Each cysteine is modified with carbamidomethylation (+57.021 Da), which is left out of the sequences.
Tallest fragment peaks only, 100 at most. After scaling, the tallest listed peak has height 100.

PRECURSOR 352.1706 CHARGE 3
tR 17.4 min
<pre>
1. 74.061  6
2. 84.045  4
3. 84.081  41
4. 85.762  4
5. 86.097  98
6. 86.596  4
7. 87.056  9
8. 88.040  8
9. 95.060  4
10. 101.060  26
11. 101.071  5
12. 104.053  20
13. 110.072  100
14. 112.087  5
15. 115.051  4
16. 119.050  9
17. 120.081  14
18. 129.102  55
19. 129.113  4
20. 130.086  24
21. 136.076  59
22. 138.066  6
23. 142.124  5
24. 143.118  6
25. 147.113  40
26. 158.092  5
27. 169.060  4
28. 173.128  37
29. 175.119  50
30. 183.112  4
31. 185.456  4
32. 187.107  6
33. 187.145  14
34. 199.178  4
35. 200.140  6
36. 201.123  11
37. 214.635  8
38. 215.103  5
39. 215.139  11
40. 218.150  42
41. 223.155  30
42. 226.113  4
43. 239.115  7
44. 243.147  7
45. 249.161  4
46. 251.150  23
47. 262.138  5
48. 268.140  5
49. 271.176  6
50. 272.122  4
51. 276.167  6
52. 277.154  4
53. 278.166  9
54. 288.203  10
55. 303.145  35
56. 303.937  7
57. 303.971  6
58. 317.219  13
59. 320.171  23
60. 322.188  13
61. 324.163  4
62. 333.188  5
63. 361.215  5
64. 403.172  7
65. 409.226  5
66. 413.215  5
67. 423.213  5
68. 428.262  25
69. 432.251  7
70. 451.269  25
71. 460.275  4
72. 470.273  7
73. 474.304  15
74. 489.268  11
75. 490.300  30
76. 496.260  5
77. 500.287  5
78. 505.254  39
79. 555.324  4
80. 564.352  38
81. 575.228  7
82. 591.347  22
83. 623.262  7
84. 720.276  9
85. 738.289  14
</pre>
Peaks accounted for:
- 74.06: y1(2+)
- 84.08: imm K-NH3
- 88.04: imm D
- 104.05: imm M
- 112.09: imm R-NH3
- 129.10: y1-H2O
- 129.11: imm R
- 130.09: y1-NH3
- 136.08: imm Y
- 147.11: y1
- 200.14: y2-H2O
- 201.12: y2-NH3
- 218.15: y2
- 226.11: b3(2+)
- 272.12: int GDV
- 303.15: b2-NH3
- 317.22: y3
- 320.17: b2
- 423.21: a3
- 432.25: y4
- 489.27: y5
- 623.26: b5
- 720.28: b6-H2O
- 738.29: b6
Candidates, best first: {"YRMDGDVAK": "99%"}
Modified residues: none
Calculated mass: 1053.4913 Da
Mass error: -1.3 ppm
Neutral mass: 1053.490 Da

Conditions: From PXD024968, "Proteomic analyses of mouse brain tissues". Sample origin: Mus musculus. Tissue proteins run briefly into an SDS-PAGE gel, single band excised, trypsin digested; label-free shotgun LC-MS/MS on a Q Exactive HF; Mascot search against mouse SwissProt. Enzyme: trypsin. Run on Q Exactive HF, fragmented with HCD.